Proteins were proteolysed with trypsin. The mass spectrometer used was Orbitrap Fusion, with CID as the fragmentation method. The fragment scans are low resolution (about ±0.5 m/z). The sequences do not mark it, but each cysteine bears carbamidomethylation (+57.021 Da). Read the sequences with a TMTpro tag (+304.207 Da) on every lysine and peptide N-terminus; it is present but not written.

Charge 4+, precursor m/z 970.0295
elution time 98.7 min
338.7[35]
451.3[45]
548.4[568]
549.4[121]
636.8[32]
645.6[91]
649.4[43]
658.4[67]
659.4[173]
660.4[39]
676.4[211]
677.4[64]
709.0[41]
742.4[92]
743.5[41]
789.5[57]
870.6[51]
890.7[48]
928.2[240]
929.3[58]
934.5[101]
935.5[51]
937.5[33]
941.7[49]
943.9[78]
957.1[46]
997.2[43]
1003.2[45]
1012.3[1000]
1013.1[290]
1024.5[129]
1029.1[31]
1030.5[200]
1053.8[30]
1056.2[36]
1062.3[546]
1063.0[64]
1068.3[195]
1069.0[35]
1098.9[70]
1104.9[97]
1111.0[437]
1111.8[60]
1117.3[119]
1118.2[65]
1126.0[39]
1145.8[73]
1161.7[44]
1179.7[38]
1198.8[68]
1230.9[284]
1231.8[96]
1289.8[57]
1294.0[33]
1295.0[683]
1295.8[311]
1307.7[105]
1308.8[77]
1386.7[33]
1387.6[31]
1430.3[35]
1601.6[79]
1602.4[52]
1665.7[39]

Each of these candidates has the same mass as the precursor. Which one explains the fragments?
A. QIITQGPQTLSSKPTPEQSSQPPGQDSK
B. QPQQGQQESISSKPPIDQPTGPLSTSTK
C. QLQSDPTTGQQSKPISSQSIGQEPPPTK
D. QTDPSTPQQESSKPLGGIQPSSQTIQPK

Option D. b and y ions matched to peaks: 6 for A, 4 for B, 7 for C and 22 for D.

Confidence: high
Explained peaks: 451.3 y1, 548.4 y2, 676.4 y3, 338.7 y3++, 789.5 y4, 890.7 y5, 1289.8 y9, 645.6 y9++, 928.2 y15++, 649.4 b3, 934.5 b6, 1012.3 b13++, 1117.3 b15++, 1145.8 b16++, 1230.9 b18++, 1295.0 b19++, 1386.7 b21++, 1430.3 b22++, 1601.6 b25++, 1665.7 b26++, 658.4 y3-H2O, 659.4 y3-NH3, 870.6 y14-H2O++, 549.4 y2 13C, 660.4 y3-NH3 13C, 677.4 y3 13C, 935.5 b6 13C